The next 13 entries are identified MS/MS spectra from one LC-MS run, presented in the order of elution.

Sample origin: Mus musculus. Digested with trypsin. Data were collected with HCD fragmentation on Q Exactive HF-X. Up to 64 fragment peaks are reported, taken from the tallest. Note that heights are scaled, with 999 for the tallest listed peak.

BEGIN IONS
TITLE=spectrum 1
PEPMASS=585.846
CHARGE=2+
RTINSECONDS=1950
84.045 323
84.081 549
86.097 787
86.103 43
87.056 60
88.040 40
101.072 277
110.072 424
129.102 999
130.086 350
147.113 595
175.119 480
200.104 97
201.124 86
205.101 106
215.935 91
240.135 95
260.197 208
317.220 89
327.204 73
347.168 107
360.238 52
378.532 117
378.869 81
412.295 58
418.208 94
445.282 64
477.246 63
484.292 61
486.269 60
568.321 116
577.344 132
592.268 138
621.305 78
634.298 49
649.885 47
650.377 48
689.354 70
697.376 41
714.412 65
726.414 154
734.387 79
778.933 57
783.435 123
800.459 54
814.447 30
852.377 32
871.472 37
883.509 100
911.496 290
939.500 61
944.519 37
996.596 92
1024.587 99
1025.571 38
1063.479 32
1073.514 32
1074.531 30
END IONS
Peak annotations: 147.113 -> y1 +K, 260.197 -> y2 +L, 445.282 -> y4 +GQ, 484.292 -> b4, 726.414 -> b6 +LE, 783.435 -> b7 +G, 911.496 -> b8 +Q, 1024.587 -> b9 +L, 129.102 -> y1-H2O, 130.086 -> y1-NH3, 84.045 -> E-H2O immonium, 84.081 -> K-NH3 immonium, 86.097 -> L/I immonium, 101.072 -> Q immonium
Interpretation: RVVELEGQLK (prob. 0.99)
Backbone bonds with an ion: 5 of 9; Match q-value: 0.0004; Residues the ladder does not order: R1-E4, L5-E6

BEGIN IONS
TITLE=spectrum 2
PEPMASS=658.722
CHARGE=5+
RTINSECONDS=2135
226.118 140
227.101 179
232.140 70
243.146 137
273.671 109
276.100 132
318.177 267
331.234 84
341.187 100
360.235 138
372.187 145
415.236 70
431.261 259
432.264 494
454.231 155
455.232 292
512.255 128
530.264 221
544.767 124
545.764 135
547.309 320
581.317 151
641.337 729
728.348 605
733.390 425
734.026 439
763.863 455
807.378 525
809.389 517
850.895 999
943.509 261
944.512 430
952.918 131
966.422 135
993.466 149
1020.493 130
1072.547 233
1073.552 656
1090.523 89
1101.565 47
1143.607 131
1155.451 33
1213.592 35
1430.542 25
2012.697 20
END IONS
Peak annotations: 331.234 -> y3 +AIK, 547.309 -> y5 +SE, 733.390 -> y6 +W, 993.466 -> y8 +EM, 1090.523 -> y9 +P, 545.764 -> y9(2+), 544.767 -> b9(2+), 809.389 -> b14(2+), 734.026 -> b20(3+), 1213.592 -> b22(2+) +PE, 226.118 -> int. PGA
Interpretation: NHIRTDDVHAKDNTRPGANSPEMWSEAIK (prob. 0.90)
Backbone bonds with an ion: 8 of 28; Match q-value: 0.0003; Residues the ladder does not order: N1-H9, A10-T14, R15-S20, S25-E26, A27-K29

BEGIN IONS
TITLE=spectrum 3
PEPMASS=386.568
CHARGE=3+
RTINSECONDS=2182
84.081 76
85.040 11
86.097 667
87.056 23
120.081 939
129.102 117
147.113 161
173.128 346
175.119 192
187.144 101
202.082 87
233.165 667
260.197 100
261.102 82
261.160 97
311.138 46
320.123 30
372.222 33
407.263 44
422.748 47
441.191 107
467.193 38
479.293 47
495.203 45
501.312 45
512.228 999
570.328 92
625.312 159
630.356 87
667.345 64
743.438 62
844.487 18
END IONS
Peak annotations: 175.119 -> y1 +R, 501.312 -> y4 +KTP, 630.356 -> y5 +E, 743.438 -> y6 +I, 372.222 -> y6(2+), 844.487 -> y7 +T, 422.748 -> y7(2+), 479.293 -> y8(2+) +L, 173.128 -> a2, 84.081 -> K-NH3 immonium, 86.097 -> L/I immonium
Interpretation: SLLTIEKTPR (prob. 0.99)
Backbone bonds with an ion: 6 of 9; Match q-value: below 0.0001; Residues the ladder does not order: S1-L2, K7-P9

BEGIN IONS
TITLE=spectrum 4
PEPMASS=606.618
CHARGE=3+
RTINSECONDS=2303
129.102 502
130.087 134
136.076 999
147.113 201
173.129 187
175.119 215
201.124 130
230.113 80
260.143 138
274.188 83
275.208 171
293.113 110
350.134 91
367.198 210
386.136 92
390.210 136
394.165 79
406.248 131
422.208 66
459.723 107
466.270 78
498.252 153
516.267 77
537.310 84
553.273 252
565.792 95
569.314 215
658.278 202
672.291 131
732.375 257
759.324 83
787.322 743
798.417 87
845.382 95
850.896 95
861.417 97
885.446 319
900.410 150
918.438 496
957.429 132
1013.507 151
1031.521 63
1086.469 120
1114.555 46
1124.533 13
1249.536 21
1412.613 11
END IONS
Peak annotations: 147.113 -> y1 +K, 275.208 -> y2 +K, 406.248 -> y3 +M, 569.314 -> y4 +Y, 732.375 -> y5 +Y, 861.417 -> y6 +E, 918.438 -> y7 +G, 459.723 -> y7(2+), 1031.521 -> y8 +L, 516.267 -> y8(2+), 658.278 -> b5, 787.322 -> b6 +E, 394.165 -> b6(2+), 900.410 -> b7 +L, 957.429 -> b8 +G, 1086.469 -> b9 +E, 1249.536 -> b10 +Y, 129.102 -> y1-H2O, 130.087 -> y1-NH3, 422.208 -> y6-H2O(2+), 1013.507 -> y8-H2O, 759.324 -> a6, 260.143 -> int. MK, 293.113 -> int. EY, 350.134 -> int. GEY, 136.076 -> Y immonium
Interpretation: DQREEELGEYYMKK (prob. 0.99)
Backbone bonds with an ion: 9 of 13; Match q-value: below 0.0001; Residues the ladder does not order: D1-E5
Likely also present: VTQSNFAVGYK, 2+, precursor 607.31. Ions: 201.124 -> b2, 367.198 -> y3, 466.270 -> y4, 798.417 -> y7, 885.446 -> y8, 1114.555 -> y10

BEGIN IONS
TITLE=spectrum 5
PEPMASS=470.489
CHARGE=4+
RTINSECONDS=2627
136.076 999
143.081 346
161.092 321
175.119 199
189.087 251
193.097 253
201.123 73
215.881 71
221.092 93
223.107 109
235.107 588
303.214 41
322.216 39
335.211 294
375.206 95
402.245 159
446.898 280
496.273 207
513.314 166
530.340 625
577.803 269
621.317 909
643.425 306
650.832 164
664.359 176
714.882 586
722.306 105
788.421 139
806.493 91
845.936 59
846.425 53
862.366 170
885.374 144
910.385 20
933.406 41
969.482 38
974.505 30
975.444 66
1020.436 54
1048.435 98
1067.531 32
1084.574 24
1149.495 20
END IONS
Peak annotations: 303.214 -> y2 +RK, 530.340 -> y4 +NI, 643.425 -> y5 +I, 322.216 -> y5(2+), 806.493 -> y6 +Y, 1084.574 -> y8 +DY, 664.359 -> y10(2+) +SR, 714.882 -> y11(2+) +T, 788.421 -> y12(2+) +F, 845.936 -> y13(2+) +D, 189.087 -> b2 +ST, 910.385 -> b8, 513.314 -> y4-NH3, 161.092 -> a2, 136.076 -> Y immonium
Interpretation: STDFTSRDYYINIRK (prob. 0.99)
Backbone bonds with an ion: 10 of 14; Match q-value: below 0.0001; Residues the ladder does not order: S1-T2, S6-R7, N12-I13, R14-K15

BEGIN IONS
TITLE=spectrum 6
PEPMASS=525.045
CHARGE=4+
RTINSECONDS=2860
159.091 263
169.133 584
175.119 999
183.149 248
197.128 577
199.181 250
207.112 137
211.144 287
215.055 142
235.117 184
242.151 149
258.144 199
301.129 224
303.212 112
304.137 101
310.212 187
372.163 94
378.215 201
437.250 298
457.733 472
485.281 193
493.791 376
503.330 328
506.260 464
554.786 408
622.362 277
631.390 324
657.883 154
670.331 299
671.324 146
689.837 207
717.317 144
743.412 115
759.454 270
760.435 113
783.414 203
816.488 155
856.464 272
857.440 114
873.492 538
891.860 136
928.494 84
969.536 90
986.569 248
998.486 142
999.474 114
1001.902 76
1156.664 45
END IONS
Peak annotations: 175.119 -> y1 +R, 303.212 -> y2 +K, 503.330 -> y4 +SL, 631.390 -> y5 +Q, 759.454 -> y6 +Q, 873.492 -> y7 +N, 437.250 -> y7(2+), 986.569 -> y8 +L, 493.791 -> y8(2+), 1156.664 -> y10 +GL, 622.362 -> y11(2+) +S, 657.883 -> y12(2+) +A, 242.151 -> b2 +LQ, 670.331 -> b6, 783.414 -> b7 +L, 856.464 -> y7-NH3, 969.536 -> y8-NH3, 485.281 -> y8-NH3(2+), 258.144 -> int. SGL, 301.129 -> int. YH
Interpretation: LQYHAGLASGLLNQQSLKR (prob. 0.99)
Backbone bonds with an ion: 12 of 18; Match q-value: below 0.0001; Residues the ladder does not order: L1-Q2, Y3-G6, G10-L11, S16-L17

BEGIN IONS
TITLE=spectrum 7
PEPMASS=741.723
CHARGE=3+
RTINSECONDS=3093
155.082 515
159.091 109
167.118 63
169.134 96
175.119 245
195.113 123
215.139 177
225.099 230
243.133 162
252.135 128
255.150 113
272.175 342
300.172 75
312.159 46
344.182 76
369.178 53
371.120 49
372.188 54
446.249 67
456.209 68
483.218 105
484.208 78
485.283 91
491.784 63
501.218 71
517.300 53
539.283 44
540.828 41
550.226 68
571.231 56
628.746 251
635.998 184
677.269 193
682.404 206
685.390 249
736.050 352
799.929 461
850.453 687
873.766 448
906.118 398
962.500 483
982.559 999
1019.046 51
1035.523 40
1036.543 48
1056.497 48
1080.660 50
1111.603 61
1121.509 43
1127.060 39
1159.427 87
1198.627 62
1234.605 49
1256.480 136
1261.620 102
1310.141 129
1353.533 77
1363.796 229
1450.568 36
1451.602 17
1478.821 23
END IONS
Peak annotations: 175.119 -> y1 +R, 799.929 -> y14(2+), 850.453 -> y15(2+) +T, 962.500 -> y17(2+) +SH, 1019.046 -> y18(2+) +L, 300.172 -> b2 +WL, 272.175 -> a2, 736.050 -> precursor-NH3(3+), 501.218 -> int. IEEE, 159.091 -> W immonium
Interpretation: WLSHTAAPQIEEEVSLTRR (prob. 0.90)
Backbone bonds with an ion: 5 of 18; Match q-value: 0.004; Residues the ladder does not order: S3-H4, A6-R18
Likely also present: LGNSEPSAPLAGLEK, 2+, precursor 741.89. Ions: 372.188 -> b4, 517.300 -> y5, 982.559 -> y10, 1111.603 -> y11, 1198.627 -> y12

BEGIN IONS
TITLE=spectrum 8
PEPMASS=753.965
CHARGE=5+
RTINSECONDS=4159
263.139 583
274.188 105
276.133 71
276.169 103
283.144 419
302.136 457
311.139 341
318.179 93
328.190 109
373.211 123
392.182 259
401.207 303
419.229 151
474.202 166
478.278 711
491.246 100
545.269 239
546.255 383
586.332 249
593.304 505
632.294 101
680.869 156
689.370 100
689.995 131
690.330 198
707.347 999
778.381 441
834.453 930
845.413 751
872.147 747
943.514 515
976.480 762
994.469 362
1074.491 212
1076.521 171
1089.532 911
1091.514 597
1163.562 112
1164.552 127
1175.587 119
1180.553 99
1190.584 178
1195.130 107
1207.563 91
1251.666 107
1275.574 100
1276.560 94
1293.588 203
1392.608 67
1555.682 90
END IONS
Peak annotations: 274.188 -> y2 +VR, 478.278 -> y4 +GF, 593.304 -> y5 +D, 707.347 -> y6 +N, 778.381 -> y7 +A, 994.469 -> y9 +DT, 1091.514 -> y10 +P, 546.255 -> y10(2+), 1163.562 -> y21(2+), 1293.588 -> y23(2+) +EM, 263.139 -> b2 +YV, 392.182 -> b3 +E, 491.246 -> b4 +V, 690.330 -> y6-NH3, 1074.491 -> y10-NH3, 1275.574 -> y12-NH3, 276.169 -> int. FK, 474.202 -> int. NVEM
Interpretation: YVEVFKSNNVEMDWVLKHTGPNSPDTANDGFVR (prob. 0.90)
Backbone bonds with an ion: 12 of 32; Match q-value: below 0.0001; Residues the ladder does not order: Y1-V2, F5-V10, E11-M12, D13-S23, D25-T26, G30-F31, V32-R33

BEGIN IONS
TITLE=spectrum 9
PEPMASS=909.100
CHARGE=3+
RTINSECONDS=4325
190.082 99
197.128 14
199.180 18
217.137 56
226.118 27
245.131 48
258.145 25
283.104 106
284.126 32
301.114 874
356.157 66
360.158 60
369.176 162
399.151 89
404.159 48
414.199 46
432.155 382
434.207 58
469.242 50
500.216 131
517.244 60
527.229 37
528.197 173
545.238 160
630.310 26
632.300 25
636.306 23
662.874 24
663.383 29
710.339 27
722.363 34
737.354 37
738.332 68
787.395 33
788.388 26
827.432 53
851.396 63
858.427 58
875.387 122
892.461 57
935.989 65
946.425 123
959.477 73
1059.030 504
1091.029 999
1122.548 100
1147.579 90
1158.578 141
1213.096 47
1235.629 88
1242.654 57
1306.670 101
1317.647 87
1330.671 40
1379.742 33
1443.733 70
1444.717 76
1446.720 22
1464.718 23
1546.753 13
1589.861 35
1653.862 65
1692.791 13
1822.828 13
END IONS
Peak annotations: 636.306 -> y5, 737.354 -> y6 +T, 369.176 -> y6(2+), 851.396 -> y7 +N, 1122.548 -> y10 +VTA, 1235.629 -> y11 +L, 1306.670 -> y12 +A, 1443.733 -> y13 +H, 722.363 -> y13(2+), 1653.862 -> y15 +PL, 827.432 -> y15(2+), 1091.029 -> y20(2+), 1147.579 -> y21(2+) +L, 1213.096 -> y22(2+) +M, 301.114 -> b3 +DGQ, 432.155 -> b4 +M, 545.238 -> b5 +L, 787.395 -> y7-CH4SO, 858.427 -> y8-CH4SO, 959.477 -> y9-CH4SO, 1589.861 -> y15-CH4SO, 1059.030 -> y20-CH4SO(2+), 283.104 -> b3-H2O, 527.229 -> b5-H2O, 404.159 -> a4, 517.244 -> a5, 217.137 -> int. ML-CO, 245.131 -> int. ML, 284.126 -> int. PGE, 399.151 -> int. PGED, 528.197 -> int. PGEDE
Interpretation: DGQMLPGEDEPLHALVTANTM[+15.9949]ENVK (prob. 0.90)
Backbone bonds with an ion: 11 of 24; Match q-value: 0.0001; Residues the ladder does not order: D1-Q3, P6-E10, P11-L12, V16-A18, M21-K25

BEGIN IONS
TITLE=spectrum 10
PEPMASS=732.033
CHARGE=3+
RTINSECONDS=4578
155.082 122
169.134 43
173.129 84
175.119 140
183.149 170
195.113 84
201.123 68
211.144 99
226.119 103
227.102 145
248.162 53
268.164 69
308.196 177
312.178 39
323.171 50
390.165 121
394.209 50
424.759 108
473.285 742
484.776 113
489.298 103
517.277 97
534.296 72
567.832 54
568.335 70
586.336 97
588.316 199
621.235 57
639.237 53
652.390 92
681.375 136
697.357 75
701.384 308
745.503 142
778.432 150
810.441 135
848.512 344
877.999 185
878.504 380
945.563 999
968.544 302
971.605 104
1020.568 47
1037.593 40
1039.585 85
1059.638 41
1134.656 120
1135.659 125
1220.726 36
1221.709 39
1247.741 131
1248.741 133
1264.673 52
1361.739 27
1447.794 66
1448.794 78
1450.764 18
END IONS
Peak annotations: 248.162 -> y2 +TK, 489.298 -> y4 +LQ, 701.384 -> y6 +PD, 968.544 -> y9 +PGL, 484.776 -> y9(2+), 1039.585 -> y10 +A, 1264.673 -> y12 +PQ, 1361.739 -> y13 +P, 681.375 -> y13(2+), 778.432 -> y15(2+) +PP, 639.237 -> b6, 621.235 -> b6-H2O
Interpretation: SGMESFPPPPQAPGLPDLQTK (prob. 0.90)
Backbone bonds with an ion: 8 of 20; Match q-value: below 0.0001; Residues the ladder does not order: S1-F6, P10-Q11, P13-L15, P16-D17, L18-Q19, T20-K21
Likely also present: KVPIPPIPEYLPPVNLIHR, 3+, precursor 731.44. Ions: 175.119 -> y1, 312.178 -> y2, 652.390 -> y5, 745.503 -> b7, 848.512 -> y7, 945.563 -> y8, 1134.656 -> b10, 1221.709 -> y10, 1247.741 -> b11

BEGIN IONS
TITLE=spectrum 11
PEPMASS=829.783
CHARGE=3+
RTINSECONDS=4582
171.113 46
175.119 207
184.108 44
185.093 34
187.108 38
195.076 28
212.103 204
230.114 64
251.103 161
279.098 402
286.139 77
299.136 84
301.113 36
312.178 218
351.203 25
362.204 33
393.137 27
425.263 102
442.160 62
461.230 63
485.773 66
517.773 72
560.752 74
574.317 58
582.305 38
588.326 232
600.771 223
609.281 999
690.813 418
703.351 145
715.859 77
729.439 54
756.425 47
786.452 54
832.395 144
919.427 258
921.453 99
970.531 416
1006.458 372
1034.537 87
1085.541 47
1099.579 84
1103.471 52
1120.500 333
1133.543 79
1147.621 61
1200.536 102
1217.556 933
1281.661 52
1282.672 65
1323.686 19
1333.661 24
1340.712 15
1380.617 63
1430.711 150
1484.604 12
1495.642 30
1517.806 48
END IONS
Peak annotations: 351.203 -> y3 +GFK, 786.452 -> y8, 970.531 -> y10 +PS, 485.773 -> y10(2+), 1099.579 -> y11 +E, 1340.712 -> y13 +QL, 921.453 -> b11, 461.230 -> b11(2+), 1034.537 -> b12 +L, 517.773 -> b12(2+), 1147.621 -> b13 +L, 574.317 -> b13(2+), 1517.806 -> b16 +QLE, 1323.686 -> y13-NH3, 212.103 -> b4-NH3(2+)
Interpretation: GREPGAGPGAALLQLEPSGPPALGFK (prob. 0.90)
Backbone bonds with an ion: 7 of 25; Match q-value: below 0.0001; Residues the ladder does not order: G1-A11, Q14-L15, P17-S18, G19-L23, G24-K26
Likely also present: TQPSLYSGPFPFYR, 2+, precursor 830.41. Ions: 175.119 -> y1, 230.114 -> b2, 582.305 -> y4, 1133.543 -> y9, 1333.661 -> y11, 1430.711 -> y12

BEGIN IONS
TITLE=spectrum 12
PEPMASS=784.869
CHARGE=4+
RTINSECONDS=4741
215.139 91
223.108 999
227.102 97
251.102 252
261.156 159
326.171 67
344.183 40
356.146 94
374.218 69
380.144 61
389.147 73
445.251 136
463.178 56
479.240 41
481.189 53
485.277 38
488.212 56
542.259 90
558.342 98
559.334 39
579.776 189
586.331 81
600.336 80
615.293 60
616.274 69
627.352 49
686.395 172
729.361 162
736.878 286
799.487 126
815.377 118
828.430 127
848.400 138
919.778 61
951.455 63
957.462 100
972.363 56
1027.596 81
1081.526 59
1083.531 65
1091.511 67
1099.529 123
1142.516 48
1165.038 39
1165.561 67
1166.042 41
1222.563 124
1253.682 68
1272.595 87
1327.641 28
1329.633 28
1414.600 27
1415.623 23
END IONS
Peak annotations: 261.156 -> y2 +NK, 600.336 -> y5 +PEI, 736.878 -> y12(2+), 1091.511 -> y18(2+), 1165.038 -> y19(2+) +F, 1222.563 -> y20(2+) +D, 815.377 -> y20(3+), 848.400 -> y21(3+) +V, 919.778 -> y23(3+) +TL, 251.102 -> b2 +SY, 380.144 -> b3 +E, 481.189 -> b4 +T, 485.277 -> y4-H2O, 463.178 -> b4-H2O, 223.108 -> a2, 215.139 -> int. TL, 227.102 -> int. PE, 326.171 -> int. ETL-H2O, 344.183 -> int. ETL, 389.147 -> int. SDW
Interpretation: SYETLVDFDNHLDDIRSDWTNPEINK (prob. 0.90)
Backbone bonds with an ion: 10 of 25; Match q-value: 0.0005; Residues the ladder does not order: S1-Y2, D9-D14, I15-N21, P22-I24, N25-K26
Likely also present: AIGQTELNASNPEEVLQLAAQR, 3+, precursor 784.74. Ions: 374.218 -> y3, 445.251 -> y4, 686.395 -> y6, 1027.596 -> y9, 1253.682 -> y11

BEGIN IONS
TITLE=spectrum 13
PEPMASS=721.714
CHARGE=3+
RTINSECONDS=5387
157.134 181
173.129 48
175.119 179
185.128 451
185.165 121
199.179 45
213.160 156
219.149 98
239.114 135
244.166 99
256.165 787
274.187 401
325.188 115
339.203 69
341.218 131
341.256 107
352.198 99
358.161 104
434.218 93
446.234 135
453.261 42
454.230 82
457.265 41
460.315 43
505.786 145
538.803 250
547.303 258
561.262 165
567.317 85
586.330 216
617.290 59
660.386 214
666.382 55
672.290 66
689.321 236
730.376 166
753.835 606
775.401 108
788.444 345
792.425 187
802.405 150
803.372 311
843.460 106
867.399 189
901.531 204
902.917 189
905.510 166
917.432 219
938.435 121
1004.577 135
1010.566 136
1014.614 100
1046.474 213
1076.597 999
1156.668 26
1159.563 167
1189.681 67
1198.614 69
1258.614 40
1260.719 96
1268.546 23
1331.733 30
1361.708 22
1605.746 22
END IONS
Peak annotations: 175.119 -> y1 +R, 274.187 -> y2 +V, 446.234 -> y4 +GD, 561.262 -> y5 +D, 689.321 -> y6 +Q, 802.405 -> y7 +L, 917.432 -> y8 +D, 1046.474 -> y9 +E, 1159.563 -> y10 +L, 339.203 -> b3 +QPI, 792.425 -> b7, 905.510 -> b8 +L, 1004.577 -> b9 +V, 672.290 -> y6-NH3, 775.401 -> b7-NH3, 325.188 -> int. PVQ, 358.161 -> int. LED, 454.230 -> int. PVQE, 567.317 -> int. PVQEL, 666.382 -> int. PVQELV
Interpretation: QPIPVQELVLEDLQDGDVR (prob. 0.99)
Backbone bonds with an ion: 12 of 18; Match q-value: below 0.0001; Residues the ladder does not order: Q1-I3, P4-E7, G16-D17